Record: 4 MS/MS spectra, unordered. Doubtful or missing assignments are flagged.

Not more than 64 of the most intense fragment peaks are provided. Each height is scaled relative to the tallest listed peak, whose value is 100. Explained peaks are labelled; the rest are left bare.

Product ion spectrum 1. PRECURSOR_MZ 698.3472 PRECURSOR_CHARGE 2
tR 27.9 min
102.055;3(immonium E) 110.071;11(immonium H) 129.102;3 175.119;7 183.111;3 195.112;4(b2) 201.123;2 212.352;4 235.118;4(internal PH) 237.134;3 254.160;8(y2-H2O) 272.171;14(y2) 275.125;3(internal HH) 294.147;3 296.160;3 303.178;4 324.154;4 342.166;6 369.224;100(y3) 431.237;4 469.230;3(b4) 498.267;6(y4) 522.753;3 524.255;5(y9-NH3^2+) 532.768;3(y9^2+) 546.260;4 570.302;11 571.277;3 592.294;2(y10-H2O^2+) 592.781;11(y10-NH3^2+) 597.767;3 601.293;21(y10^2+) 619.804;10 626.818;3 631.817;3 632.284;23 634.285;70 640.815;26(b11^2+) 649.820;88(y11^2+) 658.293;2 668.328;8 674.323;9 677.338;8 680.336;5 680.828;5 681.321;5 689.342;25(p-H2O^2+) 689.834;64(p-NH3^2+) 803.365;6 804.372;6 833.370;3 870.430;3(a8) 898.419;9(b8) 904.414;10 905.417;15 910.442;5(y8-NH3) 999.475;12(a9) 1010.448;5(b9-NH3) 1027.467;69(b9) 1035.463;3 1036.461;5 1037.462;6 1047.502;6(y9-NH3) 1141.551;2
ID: PPHHSGREEPRP (firm, 99%)
Modifications: none | Bond coverage: 8 of 11 | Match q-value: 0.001 | Observed mass: 1394.680 Da

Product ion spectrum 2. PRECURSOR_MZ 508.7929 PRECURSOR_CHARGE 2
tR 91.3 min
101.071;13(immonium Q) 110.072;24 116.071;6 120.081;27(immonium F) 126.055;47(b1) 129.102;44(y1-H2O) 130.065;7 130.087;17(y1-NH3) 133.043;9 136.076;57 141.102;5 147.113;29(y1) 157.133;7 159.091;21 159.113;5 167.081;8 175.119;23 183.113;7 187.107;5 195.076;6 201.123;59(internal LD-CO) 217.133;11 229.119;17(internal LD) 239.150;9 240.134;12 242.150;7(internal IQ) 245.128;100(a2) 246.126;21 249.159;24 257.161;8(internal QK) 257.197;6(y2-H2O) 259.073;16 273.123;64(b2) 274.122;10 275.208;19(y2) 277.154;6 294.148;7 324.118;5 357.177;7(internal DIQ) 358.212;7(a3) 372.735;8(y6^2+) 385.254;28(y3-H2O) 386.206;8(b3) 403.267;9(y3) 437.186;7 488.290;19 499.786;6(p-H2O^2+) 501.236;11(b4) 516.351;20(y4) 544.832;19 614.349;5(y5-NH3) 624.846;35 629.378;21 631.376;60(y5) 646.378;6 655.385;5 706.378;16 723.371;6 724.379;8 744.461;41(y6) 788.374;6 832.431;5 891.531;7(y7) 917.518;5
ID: [+27.9949]-PFLDIQKK (fair, 80%) / other (speculative, 20%)
Observed mass: 1015.571 Da

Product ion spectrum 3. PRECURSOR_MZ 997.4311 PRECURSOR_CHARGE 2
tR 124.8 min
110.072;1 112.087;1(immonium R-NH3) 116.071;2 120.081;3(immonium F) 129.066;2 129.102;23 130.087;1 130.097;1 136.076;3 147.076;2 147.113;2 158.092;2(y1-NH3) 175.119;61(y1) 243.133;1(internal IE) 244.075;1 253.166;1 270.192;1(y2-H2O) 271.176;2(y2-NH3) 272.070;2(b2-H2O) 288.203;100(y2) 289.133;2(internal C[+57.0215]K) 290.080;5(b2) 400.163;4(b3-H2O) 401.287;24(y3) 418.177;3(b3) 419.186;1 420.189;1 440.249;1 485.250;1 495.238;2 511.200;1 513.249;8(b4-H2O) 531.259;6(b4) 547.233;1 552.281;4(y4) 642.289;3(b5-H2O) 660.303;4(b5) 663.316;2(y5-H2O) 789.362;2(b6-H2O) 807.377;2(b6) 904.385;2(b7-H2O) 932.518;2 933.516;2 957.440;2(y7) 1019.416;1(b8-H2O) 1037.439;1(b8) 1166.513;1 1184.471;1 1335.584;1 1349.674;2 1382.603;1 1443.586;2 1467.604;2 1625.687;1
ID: EC[+57.0215]KIEFDDFEEC[+47.9847]LLR (good, 90%)
Modifications: carbamidomethylation on C2 and trioxidation on C12 | Bond coverage: 10 of 14 | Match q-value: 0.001 | Observed mass: 1992.848 Da

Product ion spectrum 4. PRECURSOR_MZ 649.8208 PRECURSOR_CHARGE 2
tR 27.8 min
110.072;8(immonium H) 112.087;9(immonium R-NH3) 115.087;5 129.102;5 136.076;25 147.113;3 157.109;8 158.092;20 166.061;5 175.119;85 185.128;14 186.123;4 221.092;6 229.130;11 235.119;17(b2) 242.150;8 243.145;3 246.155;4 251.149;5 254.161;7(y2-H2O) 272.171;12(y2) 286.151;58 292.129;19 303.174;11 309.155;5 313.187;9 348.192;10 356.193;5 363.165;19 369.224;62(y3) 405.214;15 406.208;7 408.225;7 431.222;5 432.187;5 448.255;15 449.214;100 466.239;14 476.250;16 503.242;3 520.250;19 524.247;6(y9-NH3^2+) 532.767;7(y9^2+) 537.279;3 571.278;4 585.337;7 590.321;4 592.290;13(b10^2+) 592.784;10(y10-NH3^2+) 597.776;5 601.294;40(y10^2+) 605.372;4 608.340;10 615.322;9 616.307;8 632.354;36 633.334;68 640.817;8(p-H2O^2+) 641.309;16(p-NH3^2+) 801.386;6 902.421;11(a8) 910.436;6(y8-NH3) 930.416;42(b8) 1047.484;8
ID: PHHSGREEPRP (firm, 99%)
Modifications: none | Bond coverage: 5 of 10 | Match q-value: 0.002 | Observed mass: 1297.627 Da

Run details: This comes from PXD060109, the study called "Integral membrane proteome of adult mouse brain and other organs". Sample organism: Mus musculus. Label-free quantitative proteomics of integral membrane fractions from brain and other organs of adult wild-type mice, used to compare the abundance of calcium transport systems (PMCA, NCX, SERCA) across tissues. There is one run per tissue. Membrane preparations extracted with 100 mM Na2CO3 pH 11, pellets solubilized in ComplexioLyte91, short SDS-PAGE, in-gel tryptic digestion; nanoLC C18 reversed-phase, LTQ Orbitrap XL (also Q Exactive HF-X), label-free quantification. Conditions of this sample: genotype: wild type; material: heart; extract: integral membrane fraction (carbonate-extracted); time: adult. Protease: trypsin.